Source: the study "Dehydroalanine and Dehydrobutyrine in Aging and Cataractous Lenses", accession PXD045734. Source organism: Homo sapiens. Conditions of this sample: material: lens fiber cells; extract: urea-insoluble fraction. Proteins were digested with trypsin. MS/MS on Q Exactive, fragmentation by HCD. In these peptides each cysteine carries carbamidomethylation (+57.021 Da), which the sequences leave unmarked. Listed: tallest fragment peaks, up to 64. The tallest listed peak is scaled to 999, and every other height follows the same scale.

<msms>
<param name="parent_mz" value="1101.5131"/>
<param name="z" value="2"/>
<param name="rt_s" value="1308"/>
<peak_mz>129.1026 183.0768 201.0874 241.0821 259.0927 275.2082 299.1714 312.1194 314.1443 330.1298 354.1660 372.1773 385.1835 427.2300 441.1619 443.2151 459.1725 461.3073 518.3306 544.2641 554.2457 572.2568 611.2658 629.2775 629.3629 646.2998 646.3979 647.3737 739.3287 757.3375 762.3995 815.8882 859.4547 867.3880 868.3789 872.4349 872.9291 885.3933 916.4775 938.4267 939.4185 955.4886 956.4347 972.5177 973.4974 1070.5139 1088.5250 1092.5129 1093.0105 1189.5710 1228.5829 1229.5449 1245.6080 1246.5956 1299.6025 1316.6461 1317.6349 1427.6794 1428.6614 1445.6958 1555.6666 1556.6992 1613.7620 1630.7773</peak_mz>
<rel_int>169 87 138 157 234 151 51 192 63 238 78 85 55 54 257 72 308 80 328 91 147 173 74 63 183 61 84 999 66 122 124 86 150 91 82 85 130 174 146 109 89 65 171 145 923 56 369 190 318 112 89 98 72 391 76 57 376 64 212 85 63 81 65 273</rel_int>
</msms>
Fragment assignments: 129.1026 is y_1-H2O+, 183.0768 is b_2-H2O+, 201.0874 is b_2+, 241.0821 is internal EE-H2O, 259.0927 is internal EE, 275.2082 is y_2+, 299.1714 is internal LGQ, 312.1194 is b_3-H2O+, 314.1443 is internal GQQ, 330.1298 is b_3+, 354.1660 is internal EEL-H2O, 372.1773 is internal EEL, 385.1835 is internal GQQA, 427.2300 is internal LGQQ, 441.1619 is b_4-H2O+, 443.2151 is internal AEEL, 459.1725 is b_4+, 461.3073 is y_4+, 518.3306 is y_5+, 544.2641 is a_5+, 554.2457 is b_5-H2O+, 572.2568 is b_5+, 611.2658 is b_6-H2O+, 629.2775 is b_6+, 629.3629 is y_6-H2O+, 647.3737 is y_6+, 739.3287 is b_7-H2O+, 757.3375 is b_7+, 762.3995 is y_7+, 815.8882 is y_17++, 859.4547 is y_8+, 867.3880 is b_8-H2O+, 872.4349 is y_18++, 872.9291 is y_18++ iso1, 885.3933 is b_8+, 916.4775 is y_9+, 938.4267 is b_9-H2O+, 955.4886 is y_10-H2O+, 956.4347 is b_9+, 973.4974 is y_10+, 1070.5139 is y_11-H2O+, 1088.5250 is y_11+, 1092.5129 is prec-H2O++, 1093.0105 is prec-NH3++, 1189.5710 is y_12+, 1228.5829 is y_13-H2O+, 1246.5956 is y_13+, 1317.6349 is y_14+, 1427.6794 is y_15-H2O+, 1428.6614 is y_15-NH3+, 1445.6958 is y_15+, 1555.6666 is b_16+, 1630.7773 is y_17+
Best hit: EAEELGQQAGTN[Deamidated]GGPDQ[Deamidated]GSVKK (0.99)
Modified residues: deamidation on N12 and deamidation on Q17
Calculated monoisotopic mass: 2201.0084 Da
Mass error: +1.5 ppm
Cleavages seen: 18 of 21
Organism: Homo sapiens
Measured neutral mass: 2201.012 Da